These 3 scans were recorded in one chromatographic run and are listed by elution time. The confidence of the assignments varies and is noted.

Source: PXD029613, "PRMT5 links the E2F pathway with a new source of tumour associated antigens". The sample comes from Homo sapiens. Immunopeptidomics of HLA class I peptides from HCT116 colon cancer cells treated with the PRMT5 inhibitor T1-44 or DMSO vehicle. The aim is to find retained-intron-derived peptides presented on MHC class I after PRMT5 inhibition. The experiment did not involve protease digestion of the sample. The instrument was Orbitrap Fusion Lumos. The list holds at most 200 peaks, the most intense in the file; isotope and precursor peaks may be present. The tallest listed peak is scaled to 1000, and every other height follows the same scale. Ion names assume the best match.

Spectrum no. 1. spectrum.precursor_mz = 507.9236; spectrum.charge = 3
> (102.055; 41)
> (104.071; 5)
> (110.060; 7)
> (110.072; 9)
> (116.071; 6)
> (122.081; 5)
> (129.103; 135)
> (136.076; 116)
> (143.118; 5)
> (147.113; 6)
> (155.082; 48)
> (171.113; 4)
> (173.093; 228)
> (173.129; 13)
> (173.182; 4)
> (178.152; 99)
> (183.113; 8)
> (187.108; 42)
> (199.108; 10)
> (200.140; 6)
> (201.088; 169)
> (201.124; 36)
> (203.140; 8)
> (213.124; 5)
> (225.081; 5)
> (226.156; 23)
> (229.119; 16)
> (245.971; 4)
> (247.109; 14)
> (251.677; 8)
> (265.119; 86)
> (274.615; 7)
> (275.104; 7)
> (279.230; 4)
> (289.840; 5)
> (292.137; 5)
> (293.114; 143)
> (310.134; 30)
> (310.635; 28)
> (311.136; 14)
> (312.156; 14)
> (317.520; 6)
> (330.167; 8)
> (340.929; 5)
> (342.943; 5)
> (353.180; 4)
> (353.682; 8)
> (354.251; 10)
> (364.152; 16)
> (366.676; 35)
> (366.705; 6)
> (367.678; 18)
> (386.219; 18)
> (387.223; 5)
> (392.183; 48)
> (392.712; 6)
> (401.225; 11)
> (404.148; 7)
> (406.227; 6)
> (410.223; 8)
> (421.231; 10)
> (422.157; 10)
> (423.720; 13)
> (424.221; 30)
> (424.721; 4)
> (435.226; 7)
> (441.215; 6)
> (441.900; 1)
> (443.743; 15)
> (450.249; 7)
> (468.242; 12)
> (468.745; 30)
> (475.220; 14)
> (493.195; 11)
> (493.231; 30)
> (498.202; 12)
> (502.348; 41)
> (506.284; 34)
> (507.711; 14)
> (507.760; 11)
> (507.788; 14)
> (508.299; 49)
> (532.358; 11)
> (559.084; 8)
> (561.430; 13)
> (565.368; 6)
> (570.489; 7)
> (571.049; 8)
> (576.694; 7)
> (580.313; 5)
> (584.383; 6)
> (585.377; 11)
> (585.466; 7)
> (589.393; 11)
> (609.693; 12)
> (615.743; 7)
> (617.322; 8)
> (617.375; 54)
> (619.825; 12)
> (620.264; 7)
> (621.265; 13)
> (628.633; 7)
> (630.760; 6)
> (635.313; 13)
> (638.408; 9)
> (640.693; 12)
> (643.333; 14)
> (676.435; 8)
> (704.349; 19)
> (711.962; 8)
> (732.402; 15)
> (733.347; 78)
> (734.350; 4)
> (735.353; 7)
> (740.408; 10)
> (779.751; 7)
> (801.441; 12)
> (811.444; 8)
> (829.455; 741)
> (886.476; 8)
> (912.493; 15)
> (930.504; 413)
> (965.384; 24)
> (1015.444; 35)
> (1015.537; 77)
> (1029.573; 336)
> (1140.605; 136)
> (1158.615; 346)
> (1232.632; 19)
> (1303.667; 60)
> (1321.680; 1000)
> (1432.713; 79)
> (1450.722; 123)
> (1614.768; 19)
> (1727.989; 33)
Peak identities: 1321.680 -> y_11, 829.455 -> y_7, 930.504 -> y_8, 1158.615 -> y_10, 1029.573 -> y_9, 173.093 -> a_2, 201.088 -> b_2, 293.114 -> int(EY), 1140.605 -> y_10-H2O, 1450.722 -> y_12, 136.076 -> Imm-Y, 265.119 -> int(EY-CO), 1432.713 -> b_12, 1303.667 -> y_11-H2O, 617.375 -> y_5, 392.183 -> int(YEV), 502.348 -> y_4, 102.055 -> Imm-E, 201.124 -> y_2-NH3, 506.284 -> y_9-H2O(2+), 493.231 -> int(YEVT), 229.119 -> int(EV), 364.152 -> b_3, 732.402 -> y_6, 912.493 -> y_8-H2O, 312.156 -> int(EVT-H2O), 493.195 -> b_4, 422.157 -> int(EYE), 199.108 -> int(TP), 740.408 -> int(PDDKRK), 251.677 -> y_4(2+), 811.444 -> y_7-H2O, 330.167 -> int(EVT), 275.104 -> int(EY-H2O), 404.148 -> int(EYE-H2O), 366.705 -> y_6(2+), 406.227 -> y_7-H2O(2+), 200.140 -> y_2-H2O, 171.113 -> int(TP-CO)
Shortlist:
1. AEYEVTPDDKRKA (confidence 0.99)
Elemental formula: C65H104N18O24; Calculated mass: 1520.7471 Da; Mass error: +1.2 ppm

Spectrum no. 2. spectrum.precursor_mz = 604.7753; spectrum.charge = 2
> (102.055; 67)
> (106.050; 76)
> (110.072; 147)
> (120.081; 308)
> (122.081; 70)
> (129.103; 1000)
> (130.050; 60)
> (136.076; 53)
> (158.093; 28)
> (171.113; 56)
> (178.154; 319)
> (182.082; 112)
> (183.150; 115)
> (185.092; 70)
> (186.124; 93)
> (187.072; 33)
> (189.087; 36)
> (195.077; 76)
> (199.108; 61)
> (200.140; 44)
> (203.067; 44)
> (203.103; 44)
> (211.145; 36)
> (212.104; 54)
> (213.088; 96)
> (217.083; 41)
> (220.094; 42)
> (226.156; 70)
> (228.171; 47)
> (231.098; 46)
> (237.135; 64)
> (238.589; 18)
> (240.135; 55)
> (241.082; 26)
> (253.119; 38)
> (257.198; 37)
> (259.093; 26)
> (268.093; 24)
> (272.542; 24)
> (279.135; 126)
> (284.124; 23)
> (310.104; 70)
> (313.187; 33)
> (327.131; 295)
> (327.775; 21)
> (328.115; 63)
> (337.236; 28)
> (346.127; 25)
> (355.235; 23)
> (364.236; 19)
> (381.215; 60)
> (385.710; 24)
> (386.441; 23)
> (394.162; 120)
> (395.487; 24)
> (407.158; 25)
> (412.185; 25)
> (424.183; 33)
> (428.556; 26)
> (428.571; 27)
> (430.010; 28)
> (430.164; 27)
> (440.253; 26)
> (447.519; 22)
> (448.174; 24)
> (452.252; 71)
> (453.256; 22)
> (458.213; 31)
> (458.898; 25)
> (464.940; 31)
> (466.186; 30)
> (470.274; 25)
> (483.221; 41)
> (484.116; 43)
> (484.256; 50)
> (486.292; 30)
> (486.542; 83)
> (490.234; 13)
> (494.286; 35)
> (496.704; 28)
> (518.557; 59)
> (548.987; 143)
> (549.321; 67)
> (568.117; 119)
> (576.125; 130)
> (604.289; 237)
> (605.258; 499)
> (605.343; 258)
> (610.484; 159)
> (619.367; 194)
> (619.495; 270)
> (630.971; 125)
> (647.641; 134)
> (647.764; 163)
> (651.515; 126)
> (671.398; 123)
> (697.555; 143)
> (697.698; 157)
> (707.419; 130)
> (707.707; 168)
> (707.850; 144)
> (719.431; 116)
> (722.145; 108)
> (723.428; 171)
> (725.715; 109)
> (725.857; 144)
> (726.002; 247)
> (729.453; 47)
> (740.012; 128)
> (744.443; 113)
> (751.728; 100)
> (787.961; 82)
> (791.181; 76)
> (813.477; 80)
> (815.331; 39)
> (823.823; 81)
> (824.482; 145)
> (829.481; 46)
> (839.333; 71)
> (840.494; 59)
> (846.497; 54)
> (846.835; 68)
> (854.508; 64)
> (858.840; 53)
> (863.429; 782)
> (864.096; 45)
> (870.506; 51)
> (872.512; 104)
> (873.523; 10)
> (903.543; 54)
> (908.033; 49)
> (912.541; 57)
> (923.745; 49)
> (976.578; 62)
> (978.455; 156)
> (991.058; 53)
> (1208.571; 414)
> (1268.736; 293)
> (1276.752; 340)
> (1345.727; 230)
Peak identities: 863.429 -> y_8, 978.455 -> y_9, 182.082 -> y_1, 213.088 -> b_2-H2O, 452.252 -> y_4, 102.055 -> a_1, 328.115 -> b_3-H2O, 381.215 -> y_3, 136.076 -> Imm-Y, 231.098 -> b_2, 203.103 -> a_2, 253.119 -> y_2, 346.127 -> b_3, 453.256 -> y_4+i
Shortlist:
1. ETDPDAQAKAY (confidence 0.90)
Elemental formula: C51H77N13O21; Calculated mass: 1207.5357 Da; Mass error: +0.3 ppm

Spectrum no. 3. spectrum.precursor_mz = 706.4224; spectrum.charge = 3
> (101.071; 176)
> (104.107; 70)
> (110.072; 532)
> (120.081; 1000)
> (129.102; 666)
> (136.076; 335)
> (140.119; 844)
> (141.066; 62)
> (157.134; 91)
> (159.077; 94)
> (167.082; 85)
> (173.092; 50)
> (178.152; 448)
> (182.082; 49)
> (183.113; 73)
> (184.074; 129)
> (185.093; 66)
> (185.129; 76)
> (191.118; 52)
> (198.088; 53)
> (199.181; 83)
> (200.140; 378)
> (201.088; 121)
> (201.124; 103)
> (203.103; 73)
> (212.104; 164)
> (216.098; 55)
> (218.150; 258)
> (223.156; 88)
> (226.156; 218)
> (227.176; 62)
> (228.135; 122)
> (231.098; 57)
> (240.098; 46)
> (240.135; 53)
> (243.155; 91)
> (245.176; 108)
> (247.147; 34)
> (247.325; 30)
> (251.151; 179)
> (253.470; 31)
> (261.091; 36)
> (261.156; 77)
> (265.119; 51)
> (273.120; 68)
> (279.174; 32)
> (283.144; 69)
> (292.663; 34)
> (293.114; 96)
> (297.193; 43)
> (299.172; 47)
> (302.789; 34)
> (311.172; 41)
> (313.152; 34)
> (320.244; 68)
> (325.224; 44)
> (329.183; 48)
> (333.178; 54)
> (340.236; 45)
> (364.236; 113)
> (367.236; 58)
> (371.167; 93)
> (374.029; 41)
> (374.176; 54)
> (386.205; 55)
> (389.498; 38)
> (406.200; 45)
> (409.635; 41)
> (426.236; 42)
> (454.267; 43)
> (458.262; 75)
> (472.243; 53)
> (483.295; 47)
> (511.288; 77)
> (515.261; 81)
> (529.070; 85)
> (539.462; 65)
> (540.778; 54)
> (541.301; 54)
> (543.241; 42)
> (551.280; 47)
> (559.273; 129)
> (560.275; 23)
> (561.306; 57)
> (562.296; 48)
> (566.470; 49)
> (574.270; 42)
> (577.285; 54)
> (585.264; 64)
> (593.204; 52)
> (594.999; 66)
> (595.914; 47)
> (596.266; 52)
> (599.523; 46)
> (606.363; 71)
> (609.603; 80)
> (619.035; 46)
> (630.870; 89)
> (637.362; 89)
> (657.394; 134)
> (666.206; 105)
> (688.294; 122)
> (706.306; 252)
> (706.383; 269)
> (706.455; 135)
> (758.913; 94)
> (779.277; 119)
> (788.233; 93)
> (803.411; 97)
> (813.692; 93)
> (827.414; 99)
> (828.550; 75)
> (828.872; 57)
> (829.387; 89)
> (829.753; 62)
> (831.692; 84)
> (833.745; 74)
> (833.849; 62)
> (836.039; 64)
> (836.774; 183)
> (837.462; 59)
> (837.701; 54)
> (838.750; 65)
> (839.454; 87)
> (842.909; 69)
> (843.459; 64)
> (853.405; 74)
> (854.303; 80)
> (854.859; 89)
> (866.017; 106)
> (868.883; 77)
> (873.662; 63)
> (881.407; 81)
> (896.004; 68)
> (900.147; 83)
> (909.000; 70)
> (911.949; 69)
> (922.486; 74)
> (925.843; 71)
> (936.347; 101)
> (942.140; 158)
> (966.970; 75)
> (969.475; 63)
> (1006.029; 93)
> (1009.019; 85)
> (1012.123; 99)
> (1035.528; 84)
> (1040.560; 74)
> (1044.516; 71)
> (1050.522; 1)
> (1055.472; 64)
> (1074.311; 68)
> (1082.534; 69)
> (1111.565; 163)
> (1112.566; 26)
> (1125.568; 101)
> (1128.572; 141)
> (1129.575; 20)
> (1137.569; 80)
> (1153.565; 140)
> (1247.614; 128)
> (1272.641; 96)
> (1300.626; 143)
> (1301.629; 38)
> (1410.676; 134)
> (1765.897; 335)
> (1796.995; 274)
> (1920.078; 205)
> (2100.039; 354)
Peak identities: nothing assigned
Shortlist: unidentified